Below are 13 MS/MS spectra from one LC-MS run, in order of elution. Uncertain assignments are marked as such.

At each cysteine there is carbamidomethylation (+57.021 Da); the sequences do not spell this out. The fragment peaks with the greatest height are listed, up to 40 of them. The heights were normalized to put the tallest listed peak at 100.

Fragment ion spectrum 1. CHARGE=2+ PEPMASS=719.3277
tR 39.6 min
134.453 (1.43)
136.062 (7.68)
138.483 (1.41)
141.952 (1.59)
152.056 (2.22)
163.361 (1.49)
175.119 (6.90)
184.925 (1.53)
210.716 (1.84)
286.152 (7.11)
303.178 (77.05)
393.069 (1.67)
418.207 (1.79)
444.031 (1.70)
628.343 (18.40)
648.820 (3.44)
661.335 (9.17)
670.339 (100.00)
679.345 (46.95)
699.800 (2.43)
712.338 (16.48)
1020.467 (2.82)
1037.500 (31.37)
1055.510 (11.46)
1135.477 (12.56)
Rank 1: ASSSGPRS(ph)PLDQR
Probability: 80%
Also possible: ASS(ph)SGPRSPLDQR, 5%; another sequence or form, 15%
The peaks do not settle the modification site.
Measured neutral mass: 1436.641 Da
Peak labels (best match):
134.453 (1.43) <?>
136.062 (7.68) <?>
138.483 (1.41) <?>
141.952 (1.59) <?>
152.056 (2.22) <?>
163.361 (1.49) <?>
175.119 (6.90) <y1>
184.925 (1.53) <?>
210.716 (1.84) <?>
286.152 (7.11) <y2-NH3>
303.178 (77.05) <y2>
393.069 (1.67) <?>
418.207 (1.79) <y3>
444.031 (1.70) <?>
628.343 (18.40) <y5>
648.820 (3.44) <?>
661.335 (9.17) <?>
670.339 (100.00) <parent-H3PO4++>
679.345 (46.95) <?>
699.800 (2.43) <?>
712.338 (16.48) <b8-H3PO4>
1020.467 (2.82) <b10>
1037.500 (31.37) <b11-H3PO4>
1055.510 (11.46) <?>
1135.477 (12.56) <b11>

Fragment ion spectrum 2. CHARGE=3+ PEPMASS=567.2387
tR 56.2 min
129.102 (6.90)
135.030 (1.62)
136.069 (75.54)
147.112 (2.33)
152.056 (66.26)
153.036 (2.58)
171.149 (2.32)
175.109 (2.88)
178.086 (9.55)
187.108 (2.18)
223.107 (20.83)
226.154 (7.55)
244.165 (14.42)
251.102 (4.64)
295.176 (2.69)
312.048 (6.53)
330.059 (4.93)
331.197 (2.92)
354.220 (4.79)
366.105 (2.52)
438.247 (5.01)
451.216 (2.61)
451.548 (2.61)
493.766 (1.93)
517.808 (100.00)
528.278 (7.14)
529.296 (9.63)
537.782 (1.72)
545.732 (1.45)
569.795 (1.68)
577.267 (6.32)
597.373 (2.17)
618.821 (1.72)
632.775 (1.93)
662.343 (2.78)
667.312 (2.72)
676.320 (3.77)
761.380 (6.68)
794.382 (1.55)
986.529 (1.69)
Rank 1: YSPTS(ph)PKYS(ph)PTSPK
Probability: 98%
Also possible: none found
Backbone bonds with an ion: 5 of 13 | Measured neutral mass: 1698.694 Da | Order taken from the database: Y1-S2, P3-S9, P10-T11
Peak labels:
129.102 (6.90) <y1-H2O>
135.030 (1.62) <?>
136.069 (75.54) <?>
147.112 (2.33) <y1>
152.056 (66.26) <?>
153.036 (2.58) <?>
171.149 (2.32) <?>
175.109 (2.88) <?>
178.086 (9.55) <?>
187.108 (2.18) <?>
223.107 (20.83) <a2>
226.154 (7.55) <y2-H2O>
244.165 (14.42) <y2>
251.102 (4.64) <b2>
295.176 (2.69) <?>
312.048 (6.53) <?>
330.059 (4.93) <?>
331.197 (2.92) <y3>
354.220 (4.79) <?>
366.105 (2.52) <?>
438.247 (5.01) <?>
451.216 (2.61) <?>
451.548 (2.61) <?>
493.766 (1.93) <y9-H3PO4++>
517.808 (100.00) <?>
528.278 (7.14) <?>
529.296 (9.63) <y5>
537.782 (1.72) <?>
545.732 (1.45) <?>
569.795 (1.68) <?>
577.267 (6.32) <y10-H3PO4++>
597.373 (2.17) <?>
618.821 (1.72) <?>
632.775 (1.93) <?>
662.343 (2.78) <?>
667.312 (2.72) <?>
676.320 (3.77) <y12-H3PO4++>
761.380 (6.68) <y7-H3PO4>
794.382 (1.55) <?>
986.529 (1.69) <y9-H3PO4>

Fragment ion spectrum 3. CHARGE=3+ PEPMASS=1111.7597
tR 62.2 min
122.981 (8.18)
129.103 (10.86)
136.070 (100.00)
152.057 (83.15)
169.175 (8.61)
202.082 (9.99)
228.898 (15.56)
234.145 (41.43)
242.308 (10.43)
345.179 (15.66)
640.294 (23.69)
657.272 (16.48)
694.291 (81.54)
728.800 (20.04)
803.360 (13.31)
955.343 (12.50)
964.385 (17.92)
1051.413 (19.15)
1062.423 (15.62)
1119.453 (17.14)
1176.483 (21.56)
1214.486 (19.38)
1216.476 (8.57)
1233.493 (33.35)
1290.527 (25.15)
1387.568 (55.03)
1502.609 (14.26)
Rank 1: GYNHGQGSYSYSNSYNS(ph)PGGGGGSDYNYESK
Probability: 80%
Also possible: GYNHGQGSYSYSNS(ph)YNSPGGGGGSDYNYESK, 10%; GYNHGQGSYSYS(ph)NSYNSPGGGGGSDYNYESK, 5%
The peaks do not settle the modification site.
Measured neutral mass: 3332.257 Da
Peak labels (best match):
122.981 (8.18) <?>
129.103 (10.86) <y1-H2O>
136.070 (100.00) <?>
152.057 (83.15) <?>
169.175 (8.61) <?>
202.082 (9.99) <int SN>
228.898 (15.56) <?>
234.145 (41.43) <y2>
242.308 (10.43) <?>
345.179 (15.66) <y3-H2O>
640.294 (23.69) <y5>
657.272 (16.48) <b6>
694.291 (81.54) <y14++>
728.800 (20.04) <y15-H3PO4++>
803.360 (13.31) <y6>
955.343 (12.50) <?>
964.385 (17.92) <b9>
1051.413 (19.15) <b10>
1062.423 (15.62) <y9>
1119.453 (17.14) <y10>
1176.483 (21.56) <y11>
1214.486 (19.38) <b11>
1216.476 (8.57) <y12-NH3>
1233.493 (33.35) <y12>
1290.527 (25.15) <y13>
1387.568 (55.03) <y14>
1502.609 (14.26) <b14>

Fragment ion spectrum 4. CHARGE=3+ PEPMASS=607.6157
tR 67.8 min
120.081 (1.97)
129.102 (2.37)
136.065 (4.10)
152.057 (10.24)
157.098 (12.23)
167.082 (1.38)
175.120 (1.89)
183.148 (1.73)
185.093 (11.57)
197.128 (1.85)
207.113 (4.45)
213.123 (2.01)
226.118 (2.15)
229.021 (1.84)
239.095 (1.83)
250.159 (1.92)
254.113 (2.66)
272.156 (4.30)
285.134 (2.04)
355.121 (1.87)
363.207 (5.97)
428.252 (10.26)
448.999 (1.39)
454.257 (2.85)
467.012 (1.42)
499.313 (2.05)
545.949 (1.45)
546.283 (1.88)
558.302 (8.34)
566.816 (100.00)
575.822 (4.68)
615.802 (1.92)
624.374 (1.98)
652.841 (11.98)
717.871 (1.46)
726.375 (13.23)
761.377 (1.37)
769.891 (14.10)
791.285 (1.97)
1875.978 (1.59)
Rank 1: SPSFGDPQLS(ph)PEARPR
Probability: 99%
Also possible: none found
Backbone bonds with an ion: 5 of 15 | Measured neutral mass: 1819.825 Da | Order taken from the database: S1-P2, S3-D6, P7-S10, P11-E12, A13-P15
Peak labels:
120.081 (1.97) <imm F>
129.102 (2.37) <?>
136.065 (4.10) <?>
152.057 (10.24) <?>
157.098 (12.23) <a2>
167.082 (1.38) <b2-H2O>
175.120 (1.89) <y1>
183.148 (1.73) <?>
185.093 (11.57) <b2>
197.128 (1.85) <?>
207.113 (4.45) <?>
213.123 (2.01) <?>
226.118 (2.15) <int PQ>
229.021 (1.84) <?>
239.095 (1.83) <?>
250.159 (1.92) <y4++>
254.113 (2.66) <b3-H2O>
272.156 (4.30) <?>
285.134 (2.04) <?>
355.121 (1.87) <?>
363.207 (5.97) <y6++>
428.252 (10.26) <?>
448.999 (1.39) <?>
454.257 (2.85) <y8-H3PO4++>
467.012 (1.42) <?>
499.313 (2.05) <y4>
545.949 (1.45) <?>
546.283 (1.88) <?>
558.302 (8.34) <?>
566.816 (100.00) <y10-H3PO4++>
575.822 (4.68) <?>
615.802 (1.92) <y10++>
624.374 (1.98) <?>
652.841 (11.98) <y12-H3PO4++>
717.871 (1.46) <?>
726.375 (13.23) <y13-H3PO4++>
761.377 (1.37) <?>
769.891 (14.10) <y14-H3PO4++>
791.285 (1.97) <?>
1875.978 (1.59) <?>

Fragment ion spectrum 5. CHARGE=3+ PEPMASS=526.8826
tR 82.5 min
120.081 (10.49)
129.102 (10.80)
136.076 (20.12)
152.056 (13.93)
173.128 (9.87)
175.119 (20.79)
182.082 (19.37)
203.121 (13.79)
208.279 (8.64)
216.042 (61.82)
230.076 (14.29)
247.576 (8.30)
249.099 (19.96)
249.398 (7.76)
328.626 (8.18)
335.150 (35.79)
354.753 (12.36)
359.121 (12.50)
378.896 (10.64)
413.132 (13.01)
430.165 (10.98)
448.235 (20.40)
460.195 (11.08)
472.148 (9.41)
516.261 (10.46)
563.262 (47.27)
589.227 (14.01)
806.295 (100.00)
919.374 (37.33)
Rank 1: GM(ox)PTGEAMVAFES(ph)R
Probability: 75%
Also possible: GMPTGEAM(ox)VAFES(ph)R, 15%
The peaks do not settle the modification site.
Measured neutral mass: 1577.626 Da
Peak labels (best match):
120.081 (10.49) <imm F>
129.102 (10.80) <?>
136.076 (20.12) <?>
152.056 (13.93) <?>
173.128 (9.87) <?>
175.119 (20.79) <y1>
182.082 (19.37) <?>
203.121 (13.79) <?>
208.279 (8.64) <?>
216.042 (61.82) <?>
230.076 (14.29) <?>
247.576 (8.30) <?>
249.099 (19.96) <?>
249.398 (7.76) <?>
328.626 (8.18) <?>
335.150 (35.79) <?>
354.753 (12.36) <?>
359.121 (12.50) <?>
378.896 (10.64) <?>
413.132 (13.01) <?>
430.165 (10.98) <?>
448.235 (20.40) <?>
460.195 (11.08) <b5>
472.148 (9.41) <?>
516.261 (10.46) <?>
563.262 (47.27) <?>
589.227 (14.01) <b6>
806.295 (100.00) <?>
919.374 (37.33) <y7>

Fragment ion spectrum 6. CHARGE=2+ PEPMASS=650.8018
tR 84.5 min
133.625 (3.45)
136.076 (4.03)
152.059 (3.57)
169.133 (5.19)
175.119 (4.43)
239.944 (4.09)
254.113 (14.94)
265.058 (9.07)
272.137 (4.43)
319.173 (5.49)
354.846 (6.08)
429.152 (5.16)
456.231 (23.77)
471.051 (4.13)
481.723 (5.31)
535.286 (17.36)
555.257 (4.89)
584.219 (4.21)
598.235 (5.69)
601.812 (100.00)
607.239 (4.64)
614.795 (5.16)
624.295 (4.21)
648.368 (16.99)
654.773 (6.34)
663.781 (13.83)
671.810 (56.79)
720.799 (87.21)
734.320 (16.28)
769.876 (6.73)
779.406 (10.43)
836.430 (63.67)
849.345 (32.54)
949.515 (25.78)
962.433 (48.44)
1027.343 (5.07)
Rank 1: S(ph)PSLGMLSTATR
Probability: 95%
Also possible: none found
Backbone bonds with an ion: 7 of 11 | Measured neutral mass: 1299.589 Da | Order taken from the database: S1-P2, S8-T11
Peak labels:
133.625 (3.45) <?>
136.076 (4.03) <?>
152.059 (3.57) <?>
169.133 (5.19) <?>
175.119 (4.43) <y1>
239.944 (4.09) <?>
254.113 (14.94) <b3-H3PO4>
265.058 (9.07) <b2>
272.137 (4.43) <?>
319.173 (5.49) <?>
354.846 (6.08) <?>
429.152 (5.16) <?>
456.231 (23.77) <?>
471.051 (4.13) <?>
481.723 (5.31) <?>
535.286 (17.36) <y5>
555.257 (4.89) <b6-H3PO4>
584.219 (4.21) <?>
598.235 (5.69) <?>
601.812 (100.00) <parent-H3PO4++>
607.239 (4.64) <?>
614.795 (5.16) <?>
624.295 (4.21) <?>
648.368 (16.99) <y6>
654.773 (6.34) <?>
663.781 (13.83) <?>
671.810 (56.79) <?>
720.799 (87.21) <?>
734.320 (16.28) <?>
769.876 (6.73) <?>
779.406 (10.43) <y7>
836.430 (63.67) <y8>
849.345 (32.54) <?>
949.515 (25.78) <y9>
962.433 (48.44) <?>
1027.343 (5.07) <?>

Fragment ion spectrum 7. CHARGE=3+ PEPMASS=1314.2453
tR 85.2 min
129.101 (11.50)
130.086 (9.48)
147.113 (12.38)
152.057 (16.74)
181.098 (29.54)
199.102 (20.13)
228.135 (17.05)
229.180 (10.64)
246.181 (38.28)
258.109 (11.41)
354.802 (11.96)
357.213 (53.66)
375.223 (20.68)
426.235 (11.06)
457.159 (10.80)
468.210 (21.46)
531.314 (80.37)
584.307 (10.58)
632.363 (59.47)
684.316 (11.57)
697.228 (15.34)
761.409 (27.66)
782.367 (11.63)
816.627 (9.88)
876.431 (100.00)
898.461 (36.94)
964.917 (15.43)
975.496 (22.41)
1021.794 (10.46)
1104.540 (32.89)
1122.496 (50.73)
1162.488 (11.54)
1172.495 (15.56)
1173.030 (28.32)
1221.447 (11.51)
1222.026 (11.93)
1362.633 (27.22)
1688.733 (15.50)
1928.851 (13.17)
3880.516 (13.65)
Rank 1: VQGEAVSNIQENTQTPTVQEES(ph)EEEEVDETGVEVK
Probability: 45%
Also possible: VQGEAVSNIQENTQTPT(ph)VQEESEEEEVDETGVEVK, 30%; VQGEAVSNIQENTQT(ph)PTVQEESEEEEVDETGVEVK, 10%
The peaks do not settle the modification site.
Measured neutral mass: 3939.714 Da
Peak labels (best match):
129.101 (11.50) <y1-H2O>
130.086 (9.48) <y1-NH3>
147.113 (12.38) <y1>
152.057 (16.74) <?>
181.098 (29.54) <?>
199.102 (20.13) <?>
228.135 (17.05) <b2>
229.180 (10.64) <?>
246.181 (38.28) <y2>
258.109 (11.41) <int QE>
354.802 (11.96) <?>
357.213 (53.66) <y3-H2O>
375.223 (20.68) <y3>
426.235 (11.06) <int PTVQ>
457.159 (10.80) <?>
468.210 (21.46) <b5-NH3>
531.314 (80.37) <y5>
584.307 (10.58) <b6>
632.363 (59.47) <y6>
684.316 (11.57) <int PTVQEE>
697.228 (15.34) <?>
761.409 (27.66) <y7>
782.367 (11.63) <?>
816.627 (9.88) <?>
876.431 (100.00) <y8>
898.461 (36.94) <b9>
964.917 (15.43) <?>
975.496 (22.41) <y9>
1021.794 (10.46) <?>
1104.540 (32.89) <y10>
1122.496 (50.73) <y20-H3PO4++>
1162.488 (11.54) <y20-H2O++>
1172.495 (15.56) <?>
1173.030 (28.32) <y21-H3PO4++>
1221.447 (11.51) <?>
1222.026 (11.93) <y21++>
1362.633 (27.22) <y12>
1688.733 (15.50) <?>
1928.851 (13.17) <?>
3880.516 (13.65) <?>

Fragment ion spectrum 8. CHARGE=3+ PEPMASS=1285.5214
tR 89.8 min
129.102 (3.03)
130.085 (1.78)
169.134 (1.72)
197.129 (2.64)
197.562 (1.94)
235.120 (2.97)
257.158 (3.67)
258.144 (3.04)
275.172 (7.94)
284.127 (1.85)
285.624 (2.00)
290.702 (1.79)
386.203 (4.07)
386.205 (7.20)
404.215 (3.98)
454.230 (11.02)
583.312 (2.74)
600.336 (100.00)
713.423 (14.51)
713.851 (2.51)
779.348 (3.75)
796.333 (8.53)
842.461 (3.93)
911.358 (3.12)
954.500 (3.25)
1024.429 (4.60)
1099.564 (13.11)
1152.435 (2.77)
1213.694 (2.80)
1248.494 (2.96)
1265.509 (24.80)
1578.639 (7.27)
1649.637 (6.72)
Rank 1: NGFPHPEPDCNPSEAASEES(ph)NS(ph)EIEQEIPVEQK
Probability: 25%
Also possible: NGFPHPEPDCNPSEAAS(ph)EESNS(ph)EIEQEIPVEQK, 25%; NGFPHPEPDCNPSEAAS(ph)EES(ph)NSEIEQEIPVEQK, 20%; NGFPHPEPDCNPS(ph)EAASEESNS(ph)EIEQEIPVEQK, 5%; another sequence or form, 25%
The peaks do not settle the modification site.
Measured neutral mass: 3853.542 Da
Peak labels (best match):
129.102 (3.03) <y1-H2O>
130.085 (1.78) <y1-NH3>
169.134 (1.72) <int PV-CO>
197.129 (2.64) <int PV>
197.562 (1.94) <?>
235.120 (2.97) <int PH>
257.158 (3.67) <?>
258.144 (3.04) <y2-NH3>
275.172 (7.94) <y2>
284.127 (1.85) <?>
285.624 (2.00) <?>
290.702 (1.79) <?>
386.203 (4.07) <y3-H2O>
386.205 (7.20) <?>
404.215 (3.98) <y3>
454.230 (11.02) <int PVEQ>
583.312 (2.74) <y5-NH3>
600.336 (100.00) <y5>
713.423 (14.51) <y6>
713.851 (2.51) <?>
779.348 (3.75) <b7>
796.333 (8.53) <?>
842.461 (3.93) <y7>
911.358 (3.12) <?>
954.500 (3.25) <?>
1024.429 (4.60) <y16++>
1099.564 (13.11) <y9>
1152.435 (2.77) <?>
1213.694 (2.80) <?>
1248.494 (2.96) <b11-NH3>
1265.509 (24.80) <b11>
1578.639 (7.27) <b14>
1649.637 (6.72) <?>

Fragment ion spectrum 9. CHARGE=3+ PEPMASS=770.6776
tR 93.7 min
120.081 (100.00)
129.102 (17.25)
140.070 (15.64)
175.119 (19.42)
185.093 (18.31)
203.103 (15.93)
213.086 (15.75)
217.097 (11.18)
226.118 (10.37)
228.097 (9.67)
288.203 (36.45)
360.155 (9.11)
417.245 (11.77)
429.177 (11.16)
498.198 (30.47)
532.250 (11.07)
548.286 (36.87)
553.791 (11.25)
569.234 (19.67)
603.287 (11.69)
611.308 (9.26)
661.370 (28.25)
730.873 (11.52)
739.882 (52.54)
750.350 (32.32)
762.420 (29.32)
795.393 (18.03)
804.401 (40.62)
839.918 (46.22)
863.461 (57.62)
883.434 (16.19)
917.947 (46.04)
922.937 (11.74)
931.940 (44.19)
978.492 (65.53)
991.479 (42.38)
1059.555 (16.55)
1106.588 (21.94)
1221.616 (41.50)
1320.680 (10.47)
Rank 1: ETFS(ph)SAEGTVDKDTTIMELR
Probability: 90%
Also possible: ETFSS(ph)AEGTVDKDTTIMELR, 5%
The peaks do not settle the modification site.
Backbone bonds with an ion: 15 of 19 | Measured neutral mass: 2309.011 Da | Order taken from the database: E1-S4, G8-T9
Peak labels (best match):
120.081 (100.00) <imm F>
129.102 (17.25) <?>
140.070 (15.64) <?>
175.119 (19.42) <y1>
185.093 (18.31) <?>
203.103 (15.93) <a2>
213.086 (15.75) <b2-H2O>
217.097 (11.18) <?>
226.118 (10.37) <?>
228.097 (9.67) <?>
288.203 (36.45) <y2>
360.155 (9.11) <b3-H2O>
417.245 (11.77) <y3>
429.177 (11.16) <?>
498.198 (30.47) <?>
532.250 (11.07) <?>
548.286 (36.87) <y4>
553.791 (11.25) <?>
569.234 (19.67) <?>
603.287 (11.69) <?>
611.308 (9.26) <y10++>
661.370 (28.25) <y5>
730.873 (11.52) <y13-H2O++>
739.882 (52.54) <y13++>
750.350 (32.32) <?>
762.420 (29.32) <y6>
795.393 (18.03) <y14-H2O++>
804.401 (40.62) <y14++>
839.918 (46.22) <y15++>
863.461 (57.62) <y7>
883.434 (16.19) <y16++>
917.947 (46.04) <y17-H3PO4++>
922.937 (11.74) <?>
931.940 (44.19) <?>
978.492 (65.53) <y8>
991.479 (42.38) <y18-H3PO4++>
1059.555 (16.55) <?>
1106.588 (21.94) <y9>
1221.616 (41.50) <y10>
1320.680 (10.47) <y11>

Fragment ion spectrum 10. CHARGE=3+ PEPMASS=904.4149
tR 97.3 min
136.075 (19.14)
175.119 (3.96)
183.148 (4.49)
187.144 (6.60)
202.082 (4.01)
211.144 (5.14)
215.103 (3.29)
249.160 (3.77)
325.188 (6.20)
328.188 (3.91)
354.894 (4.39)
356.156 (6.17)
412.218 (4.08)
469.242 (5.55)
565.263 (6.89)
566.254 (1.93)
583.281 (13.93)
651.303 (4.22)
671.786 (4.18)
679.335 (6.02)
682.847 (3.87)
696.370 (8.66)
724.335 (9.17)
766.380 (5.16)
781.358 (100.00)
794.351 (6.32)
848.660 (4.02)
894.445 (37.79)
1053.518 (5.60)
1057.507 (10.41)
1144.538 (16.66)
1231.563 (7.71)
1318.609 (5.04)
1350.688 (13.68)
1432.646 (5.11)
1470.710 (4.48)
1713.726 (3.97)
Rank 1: S(ph)TGQLNLSTSPINSSSYLGYNSNAR
Probability: 65%
Also possible: ST(ph)GQLNLSTSPINSSSYLGYNSNAR, 35%
The peaks do not settle the modification site.
Measured neutral mass: 2710.223 Da
Peak labels (best match):
136.075 (19.14) <imm Y>
175.119 (3.96) <y1>
183.148 (4.49) <int PI-CO>
187.144 (6.60) <?>
202.082 (4.01) <int NS>
211.144 (5.14) <int PI>
215.103 (3.29) <?>
249.160 (3.77) <?>
325.188 (6.20) <int PIN>
328.188 (3.91) <?>
354.894 (4.39) <?>
356.156 (6.17) <b4-H3PO4>
412.218 (4.08) <int SPIN>
469.242 (5.55) <b5-H3PO4>
565.263 (6.89) <?>
566.254 (1.93) <?>
583.281 (13.93) <b6-H3PO4>
651.303 (4.22) <?>
671.786 (4.18) <?>
679.335 (6.02) <?>
682.847 (3.87) <?>
696.370 (8.66) <b7-H3PO4>
724.335 (9.17) <y6>
766.380 (5.16) <?>
781.358 (100.00) <y7>
794.351 (6.32) <b7>
848.660 (4.02) <?>
894.445 (37.79) <y8>
1053.518 (5.60) <?>
1057.507 (10.41) <y9>
1144.538 (16.66) <y10>
1231.563 (7.71) <y11>
1318.609 (5.04) <y12>
1350.688 (13.68) <?>
1432.646 (5.11) <y13>
1470.710 (4.48) <?>
1713.726 (3.97) <?>

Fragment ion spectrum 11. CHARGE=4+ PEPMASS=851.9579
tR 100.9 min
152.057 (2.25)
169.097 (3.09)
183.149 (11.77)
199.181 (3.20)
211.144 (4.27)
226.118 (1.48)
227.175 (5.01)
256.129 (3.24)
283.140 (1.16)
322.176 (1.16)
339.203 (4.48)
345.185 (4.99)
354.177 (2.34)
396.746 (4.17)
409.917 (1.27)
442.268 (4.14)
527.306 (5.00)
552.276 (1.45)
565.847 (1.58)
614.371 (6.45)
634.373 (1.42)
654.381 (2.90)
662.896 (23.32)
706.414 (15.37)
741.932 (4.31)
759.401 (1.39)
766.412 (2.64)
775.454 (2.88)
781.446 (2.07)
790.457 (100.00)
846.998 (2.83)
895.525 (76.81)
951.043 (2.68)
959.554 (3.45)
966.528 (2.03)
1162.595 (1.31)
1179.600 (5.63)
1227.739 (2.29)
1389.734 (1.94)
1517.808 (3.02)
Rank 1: ILEGPQQSLSGS(ph)PLQPIPASPPPQIPPGLRPR
Probability: 65%
Also possible: ILEGPQQSLS(ph)GSPLQPIPASPPPQIPPGLRPR, 20%; another sequence or form, 15%
The peaks do not settle the modification site.
Measured neutral mass: 3403.802 Da
Peak labels (best match):
152.057 (2.25) <?>
169.097 (3.09) <int PA>
183.149 (11.77) <int PL-CO>
199.181 (3.20) <a2>
211.144 (4.27) <int PL>
226.118 (1.48) <int PQ>
227.175 (5.01) <b2>
256.129 (3.24) <int PAS>
283.140 (1.16) <int GPQ>
322.176 (1.16) <?>
339.203 (4.48) <int PLQ>
345.185 (4.99) <?>
354.177 (2.34) <int PQQ>
396.746 (4.17) <y7++>
409.917 (1.27) <y11+++>
442.268 (4.14) <y12+++>
527.306 (5.00) <y15+++>
552.276 (1.45) <?>
565.847 (1.58) <y10++>
614.371 (6.45) <y11++>
634.373 (1.42) <?>
654.381 (2.90) <y12-NH3++>
662.896 (23.32) <y12++>
706.414 (15.37) <y13++>
741.932 (4.31) <y14++>
759.401 (1.39) <?>
766.412 (2.64) <b7>
775.454 (2.88) <y7-NH3>
781.446 (2.07) <y15-H2O++>
790.457 (100.00) <y15++>
846.998 (2.83) <y16++>
895.525 (76.81) <y17++>
951.043 (2.68) <y18-NH3++>
959.554 (3.45) <y18++>
966.528 (2.03) <b9>
1162.595 (1.31) <?>
1179.600 (5.63) <b12-H3PO4>
1227.739 (2.29) <y11>
1389.734 (1.94) <b14-H3PO4>
1517.808 (3.02) <b15-H3PO4>

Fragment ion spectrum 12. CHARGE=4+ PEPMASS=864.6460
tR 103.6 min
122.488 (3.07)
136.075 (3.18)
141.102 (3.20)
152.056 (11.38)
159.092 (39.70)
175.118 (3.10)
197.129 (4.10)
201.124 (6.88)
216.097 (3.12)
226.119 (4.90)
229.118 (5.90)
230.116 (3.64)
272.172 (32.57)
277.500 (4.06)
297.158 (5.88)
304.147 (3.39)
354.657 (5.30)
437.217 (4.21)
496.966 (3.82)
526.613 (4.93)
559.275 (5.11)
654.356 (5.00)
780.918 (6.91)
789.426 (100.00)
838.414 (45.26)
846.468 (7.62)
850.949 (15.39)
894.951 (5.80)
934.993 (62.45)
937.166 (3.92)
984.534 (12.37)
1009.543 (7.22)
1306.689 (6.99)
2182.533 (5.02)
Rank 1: VEMGTSSQNDVDMSWIPQETLNQINKAS(ph)PR
Probability: 60%
Also possible: another sequence or form, 40%
Measured neutral mass: 3454.555 Da
Peak labels:
122.488 (3.07) <?>
136.075 (3.18) <?>
141.102 (3.20) <?>
152.056 (11.38) <?>
159.092 (39.70) <imm W>
175.118 (3.10) <y1>
197.129 (4.10) <?>
201.124 (6.88) <a2>
216.097 (3.12) <int SQ>
226.119 (4.90) <int PQ>
229.118 (5.90) <b2>
230.116 (3.64) <?>
272.172 (32.57) <y2>
277.500 (4.06) <?>
297.158 (5.88) <?>
304.147 (3.39) <?>
354.657 (5.30) <?>
437.217 (4.21) <?>
496.966 (3.82) <?>
526.613 (4.93) <?>
559.275 (5.11) <y14+++>
654.356 (5.00) <?>
780.918 (6.91) <?>
789.426 (100.00) <y14-H3PO4++>
838.414 (45.26) <y14++>
846.468 (7.62) <?>
850.949 (15.39) <?>
894.951 (5.80) <y15++>
934.993 (62.45) <?>
937.166 (3.92) <?>
984.534 (12.37) <?>
1009.543 (7.22) <y9-H3PO4>
1306.689 (6.99) <?>
2182.533 (5.02) <?>

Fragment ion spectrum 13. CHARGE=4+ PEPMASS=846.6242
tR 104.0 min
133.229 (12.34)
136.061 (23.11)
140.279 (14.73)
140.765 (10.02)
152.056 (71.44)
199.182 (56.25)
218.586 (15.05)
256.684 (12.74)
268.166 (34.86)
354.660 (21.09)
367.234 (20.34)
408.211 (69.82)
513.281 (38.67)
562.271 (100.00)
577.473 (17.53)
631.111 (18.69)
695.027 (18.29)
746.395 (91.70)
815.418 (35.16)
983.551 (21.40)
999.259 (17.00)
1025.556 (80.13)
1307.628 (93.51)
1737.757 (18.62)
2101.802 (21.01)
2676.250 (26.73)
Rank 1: LLGS(ph)SEDLSSDSESHLPEEPAPLS(ph)PQQAFR
Probability: 35%
Also possible: LLGSS(ph)EDLSSDSESHLPEEPAPLS(ph)PQQAFR, 25%; another sequence or form, 40%
The peaks do not settle the modification site.
Measured neutral mass: 3382.468 Da
Peak labels (best match):
133.229 (12.34) <?>
136.061 (23.11) <?>
140.279 (14.73) <?>
140.765 (10.02) <?>
152.056 (71.44) <?>
199.182 (56.25) <a2>
218.586 (15.05) <?>
256.684 (12.74) <?>
268.166 (34.86) <?>
354.660 (21.09) <?>
367.234 (20.34) <?>
408.211 (69.82) <y7-H3PO4++>
513.281 (38.67) <y9-H3PO4++>
562.271 (100.00) <y9++>
577.473 (17.53) <?>
631.111 (18.69) <?>
695.027 (18.29) <?>
746.395 (91.70) <y6>
815.418 (35.16) <y7-H3PO4>
983.551 (21.40) <?>
999.259 (17.00) <?>
1025.556 (80.13) <y9-H3PO4>
1307.628 (93.51) <?>
1737.757 (18.62) <?>
2101.802 (21.01) <?>
2676.250 (26.73) <?>

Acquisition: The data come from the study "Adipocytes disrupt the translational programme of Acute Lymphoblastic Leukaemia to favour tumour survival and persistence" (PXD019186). Sampled organism(s): Homo sapiens. The study asks how bone marrow adipocytes change the signalling of acute lymphoblastic leukaemia cells. Nalm-6 cells were co-cultured with 3T3-L1 adipocytes or pre-adipocytes for 24 or 72 h, then profiled by label-free phosphoproteomics. There were two biological replicates per condition, each injected twice. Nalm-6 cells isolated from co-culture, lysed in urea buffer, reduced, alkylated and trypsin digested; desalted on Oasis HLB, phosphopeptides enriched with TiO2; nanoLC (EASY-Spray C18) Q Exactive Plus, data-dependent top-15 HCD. Sample details: strain: Nalm-6; material: leukaemia cells isolated from co-culture; health: acute lymphoblastic leukaemia; medium: RPMI 1640 with 10% FBS; extract: phosphopeptides (TiO2 enrichment). Proteins were cut into peptides with trypsin.